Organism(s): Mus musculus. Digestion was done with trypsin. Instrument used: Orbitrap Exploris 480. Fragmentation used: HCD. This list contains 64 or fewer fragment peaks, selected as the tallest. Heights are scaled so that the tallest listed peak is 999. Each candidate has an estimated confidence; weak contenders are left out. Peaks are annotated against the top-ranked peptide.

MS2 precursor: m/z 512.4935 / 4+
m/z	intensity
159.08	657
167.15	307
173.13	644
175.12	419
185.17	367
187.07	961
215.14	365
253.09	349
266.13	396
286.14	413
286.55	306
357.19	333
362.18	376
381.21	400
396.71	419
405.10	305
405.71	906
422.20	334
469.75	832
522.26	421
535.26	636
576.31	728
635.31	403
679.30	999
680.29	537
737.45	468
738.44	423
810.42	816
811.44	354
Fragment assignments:
| m/z | ion |
|---|---|
| 159.08 | internal-SA |
| 175.12 | y1 |
| 357.19 | y7^2 |
| 396.71 | y8-H2O^2 |
| 405.71 | y8^2 |
| 469.75 | y10^2 |
| 535.26 | y11^2 |
| 576.31 | y6 |
| 635.31 | y13^2 |
| 679.30 | b5 |
| 810.42 | y8 |
Suggested sequence: KEEYEVAEMGAPHGSASVR, 0.90
Formula: C86H135N25O31S | Intensity explained: 48% | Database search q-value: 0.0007 | From protein: Interferon-induced transmembrane protein 3 (Ifitm3, Q9CQW9) | Precursor neutral mass: 2045.945 Da | Order not fixed by the main ion series: K1-E5, A7-E8, G10-A11, G14-V18